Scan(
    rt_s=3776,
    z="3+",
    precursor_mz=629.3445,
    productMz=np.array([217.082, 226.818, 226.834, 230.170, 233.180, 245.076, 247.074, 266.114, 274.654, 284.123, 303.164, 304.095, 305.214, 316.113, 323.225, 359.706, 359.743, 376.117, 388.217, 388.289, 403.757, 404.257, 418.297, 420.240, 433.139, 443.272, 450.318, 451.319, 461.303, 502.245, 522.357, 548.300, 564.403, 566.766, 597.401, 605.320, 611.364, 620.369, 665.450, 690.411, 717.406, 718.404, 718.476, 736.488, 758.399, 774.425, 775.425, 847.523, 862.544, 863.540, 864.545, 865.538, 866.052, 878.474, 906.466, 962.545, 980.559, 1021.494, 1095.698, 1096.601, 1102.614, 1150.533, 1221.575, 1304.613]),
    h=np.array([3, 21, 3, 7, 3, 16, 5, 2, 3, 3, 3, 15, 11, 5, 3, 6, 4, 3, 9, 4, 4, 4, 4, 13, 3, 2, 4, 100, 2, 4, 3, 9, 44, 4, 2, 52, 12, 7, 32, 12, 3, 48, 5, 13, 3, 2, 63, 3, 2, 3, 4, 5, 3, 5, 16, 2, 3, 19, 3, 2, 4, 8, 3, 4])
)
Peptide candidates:
  [TMTpro]-DQGLGMDEATLK[TMTpro] [high]
Calculated mass: 1885.0112 Da
Error: +0.2 ppm
Share of listed intensity explained: 78%
Cleavages seen: 11 of 11
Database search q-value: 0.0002
Protein match: Sensory/regulatory protein RpfC (Bd3430, Q6MHV5)
Neutral mass: 1885.012 Da
Assignments:
- y1, 451.319
- y2, 564.403
- y3, 665.450
- y4, 736.488
- y5, 865.538
- y6, 980.559
- b1, 420.240
- b2, 548.300
- b3, 605.320
- b4, 718.404
- b5, 775.425
- b6, 906.466
- b7, 1021.494
- b8, 1150.533
- b9, 1221.575
- y4-H2O, 718.476
- y4-H2O++, 359.743
- y5-H2O, 847.523
- y6-H2O, 962.545
- b5-NH3, 758.399
- b10-H2O, 1304.613
- a4, 690.411
- a6, 878.474
- internal DE-CO, 217.082
- internal DE, 245.076
- internal MD, 247.074
- internal GMD, 304.095
- internal DEA, 316.113
- internal MDE, 376.117
- internal GMDE, 433.139
- cleaved tag, 305.214

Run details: The sample material stems from Bdellovibrio bacteriovorus HD100. Recorded for this sample: strain: HD100 and K-12 MG1655; material: cell pellet; genotype: wild type; medium: Ca/HEPES buffer. The protease used was trypsin. Data were collected on Orbitrap Fusion Lumos.